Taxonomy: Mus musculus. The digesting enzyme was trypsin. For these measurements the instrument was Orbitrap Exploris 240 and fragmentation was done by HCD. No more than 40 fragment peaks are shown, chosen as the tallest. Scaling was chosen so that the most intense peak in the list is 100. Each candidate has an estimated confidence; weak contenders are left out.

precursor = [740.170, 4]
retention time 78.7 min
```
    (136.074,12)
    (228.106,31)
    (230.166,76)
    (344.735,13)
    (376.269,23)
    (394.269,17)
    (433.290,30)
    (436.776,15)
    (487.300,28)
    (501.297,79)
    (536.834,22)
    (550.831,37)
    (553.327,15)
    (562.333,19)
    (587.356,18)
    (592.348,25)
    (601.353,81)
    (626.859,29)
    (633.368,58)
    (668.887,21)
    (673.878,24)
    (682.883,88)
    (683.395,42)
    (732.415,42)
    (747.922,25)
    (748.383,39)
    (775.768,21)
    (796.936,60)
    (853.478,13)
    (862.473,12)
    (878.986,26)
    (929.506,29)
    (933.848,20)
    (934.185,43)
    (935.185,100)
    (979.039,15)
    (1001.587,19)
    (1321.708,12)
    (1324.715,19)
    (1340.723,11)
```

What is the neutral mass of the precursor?
2956.651 Da, the result of (m/z minus 1.00728) times 4.

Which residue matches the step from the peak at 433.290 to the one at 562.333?
The observed gap, 129.043, agrees with the residue mass of glutamate (E), 129.043.

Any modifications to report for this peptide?
Yes, modified as follows: a TMT 6/10/11-plex tag on the N-terminus, a TMT 6/10/11-plex tag on K2, a TMT 6/10/11-plex tag on K13 and a TMT 6/10/11-plex tag on K18.

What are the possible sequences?
[TMT6plex]-EK[TMT6plex]VGEVTYVELFK[TMT6plex]DAEGK[TMT6plex]
Chance of being right: 99%
Other possibilities: none close

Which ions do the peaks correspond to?
y1 376.269, y2 433.290, y3 562.333, y4 633.368, y6^2 553.327, y7^2 626.859, y8^2 683.395, y9^2 747.922, y11^2 878.986, y12^2 929.506, y13^2 979.039, b4^2 436.776, b5 1001.587, b5^2 501.297, b6^2 550.831, b7^2 601.353, b8^2 682.883, b9^2 732.415, b10^2 796.936, b11^2 853.478, b14^3 775.768, b7-H2O^2 592.348, b8-H2O^2 673.878, Y immonium 136.074, intact tag 230.166